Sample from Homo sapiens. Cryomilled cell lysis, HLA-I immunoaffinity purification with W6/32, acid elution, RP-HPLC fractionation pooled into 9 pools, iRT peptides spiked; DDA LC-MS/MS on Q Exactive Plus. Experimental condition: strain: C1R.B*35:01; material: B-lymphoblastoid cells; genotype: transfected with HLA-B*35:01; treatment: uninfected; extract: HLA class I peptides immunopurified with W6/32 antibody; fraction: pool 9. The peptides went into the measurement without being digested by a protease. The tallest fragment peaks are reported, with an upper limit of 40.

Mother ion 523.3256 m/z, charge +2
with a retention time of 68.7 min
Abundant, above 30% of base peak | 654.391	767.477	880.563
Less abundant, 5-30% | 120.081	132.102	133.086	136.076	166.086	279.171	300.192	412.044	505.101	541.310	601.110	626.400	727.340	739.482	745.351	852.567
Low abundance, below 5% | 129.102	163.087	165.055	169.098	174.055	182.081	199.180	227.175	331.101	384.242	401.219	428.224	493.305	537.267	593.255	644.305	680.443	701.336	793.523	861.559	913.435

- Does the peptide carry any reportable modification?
  No.

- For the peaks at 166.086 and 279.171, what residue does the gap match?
  Subtraction gives 113.085, which matches the residue mass of leucine or isoleucine (L/I) (113.084).

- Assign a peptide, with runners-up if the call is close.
  SPSRILLLF (prob. 0.99)

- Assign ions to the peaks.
  767.477 b7, 654.391 b6, 880.563 b8, 739.482 a7, 120.081 Imm-F, 852.567 a8, 166.086 y1, 626.400 a6, 279.171 y2, 541.310 b5, 199.180 int. IL-CO, 428.224 b4, 861.559 y7, 384.242 b7++, 227.175 int. IL, 680.443 int. PSRILL

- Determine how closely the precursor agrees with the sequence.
  Error +3.3 ppm vs. calculated m/z 523.3239.

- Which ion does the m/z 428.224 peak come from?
  m/z 428.224: b4, the first 4 residues (SPSR), charge 1+.

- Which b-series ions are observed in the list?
  b4, b5, b6, b7 and b8.

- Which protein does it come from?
  NFATC2-interacting protein (NFATC2IP, Q8NCF5), residues 300 to 308.